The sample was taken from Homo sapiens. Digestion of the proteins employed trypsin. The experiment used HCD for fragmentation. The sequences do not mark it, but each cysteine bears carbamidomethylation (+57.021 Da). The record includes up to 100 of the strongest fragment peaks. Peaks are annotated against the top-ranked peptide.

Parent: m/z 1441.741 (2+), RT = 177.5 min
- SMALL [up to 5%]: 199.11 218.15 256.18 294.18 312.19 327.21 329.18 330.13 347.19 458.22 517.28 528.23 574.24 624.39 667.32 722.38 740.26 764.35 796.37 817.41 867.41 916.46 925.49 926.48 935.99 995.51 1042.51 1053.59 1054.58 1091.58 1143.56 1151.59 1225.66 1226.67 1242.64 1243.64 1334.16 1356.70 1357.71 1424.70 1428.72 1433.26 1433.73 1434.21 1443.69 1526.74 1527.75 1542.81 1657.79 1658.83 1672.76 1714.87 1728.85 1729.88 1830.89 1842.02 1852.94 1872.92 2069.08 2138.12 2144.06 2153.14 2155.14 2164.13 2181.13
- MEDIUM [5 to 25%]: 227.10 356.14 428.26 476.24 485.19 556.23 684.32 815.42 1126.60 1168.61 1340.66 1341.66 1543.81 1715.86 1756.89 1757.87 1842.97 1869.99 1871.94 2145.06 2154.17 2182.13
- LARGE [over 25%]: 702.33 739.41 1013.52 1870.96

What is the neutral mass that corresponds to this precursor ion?
Using (m/z − 1.00728) × 2, the mass is 2881.467 Da.

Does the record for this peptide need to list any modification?
No, nothing to report.

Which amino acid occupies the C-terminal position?
K = lysine.

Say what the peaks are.
y2 218.15, y3 347.19, y4 476.24, y6 702.33, y7 815.42, y8 916.46, y9 1013.52, y10 1126.60, y11 1225.66, y12 1356.70, y14 1542.81, y16 1714.87, y19 2144.06, b2 256.18, b3 327.21, b4 428.26, b6 624.39, b7 739.41, b8 925.49, b9 1053.59, b10 1168.61, b12 1340.66, b14 1526.74, b15 1657.79, b16 1756.89, b20 2181.13, y3-H2O 329.18, y4-H2O 458.22, y6-H2O 684.32, y9-H2O 995.51, b7-NH3 722.38, b10-NH3 1151.59, b17-NH3 1852.94, b17-H2O²⁺ 926.48, b20-NH3 2164.13, a20 2153.14, int(TP) 199.11, int(PE) 227.10, int(LPT-H2O) 294.18, int(LPT) 312.19, int(EEA) 330.13, int(PEE) 356.14, int(PEEE) 485.19, int(PEEEA) 556.23, y11 isotope 1226.67, b12 isotope 1341.66, y12 isotope 1357.71, b14 isotope 1527.75, y14 isotope 1543.81, y16 isotope 1715.86

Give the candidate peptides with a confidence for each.
RVATPVDWKDGDSVMVLPTIPEEEAK - high, 99%